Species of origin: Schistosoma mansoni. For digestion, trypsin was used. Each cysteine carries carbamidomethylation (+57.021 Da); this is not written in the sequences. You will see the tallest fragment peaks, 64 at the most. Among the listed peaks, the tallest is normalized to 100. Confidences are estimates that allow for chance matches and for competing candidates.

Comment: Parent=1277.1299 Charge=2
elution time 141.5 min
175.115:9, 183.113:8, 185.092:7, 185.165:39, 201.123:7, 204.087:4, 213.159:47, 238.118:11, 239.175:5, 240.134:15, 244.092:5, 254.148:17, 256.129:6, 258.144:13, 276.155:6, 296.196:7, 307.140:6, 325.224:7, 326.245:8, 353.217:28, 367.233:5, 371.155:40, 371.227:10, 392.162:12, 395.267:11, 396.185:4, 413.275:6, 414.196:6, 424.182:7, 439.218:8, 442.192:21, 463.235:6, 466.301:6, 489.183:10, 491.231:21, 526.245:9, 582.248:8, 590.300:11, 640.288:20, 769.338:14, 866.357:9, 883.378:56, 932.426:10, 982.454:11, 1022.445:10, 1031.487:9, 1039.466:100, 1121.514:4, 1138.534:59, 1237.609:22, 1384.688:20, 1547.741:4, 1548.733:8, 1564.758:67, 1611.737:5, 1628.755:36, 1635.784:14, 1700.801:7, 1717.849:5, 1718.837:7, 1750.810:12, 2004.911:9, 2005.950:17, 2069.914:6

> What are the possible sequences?
VIISAPSADAPM[Oxidation]FVVGVNENSYEK [99%]

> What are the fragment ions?
183.113 is int(IS-18), 185.092 is int(PS), 185.165 is a2, 201.123 is int(IS), 213.159 is b2, 238.118 is int(SAP-18), 244.092 is int(NE), 256.129 is int(SAP), 258.144 is y2-18, 276.155 is y2, 326.245 is b3, 371.155 is int(PSAD), 392.162 is int(PM[Oxidation]F), 395.267 is b4-18, 413.275 is b4, 439.218 is y3, 442.192 is int(PSADA), 466.301 is b5-18, 491.231 is int(PM[Oxidation]FV), 526.245 is y4, 590.300 is int(PM[Oxidation]FVV), 640.288 is y5, 769.338 is y6, 866.357 is y7-17, 883.378 is y7, 982.454 is y8, 1022.445 is y9-17, 1039.466 is y9, 1121.514 is y10-17, 1138.534 is y10, 1237.609 is y11, 1384.688 is y12, 1564.758 is y14-64, 1611.737 is y14-17, 1628.755 is y14, 2005.950 is y19-64, 2069.914 is y19

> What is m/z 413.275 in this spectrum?
m/z 413.275 is due to b4, that is, the first 4 residues (VIIS), charge 1+.

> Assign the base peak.
m/z 1039.466 corresponds to y9, i.e. the last 9 residues (GVNENSYEK), charge 1+.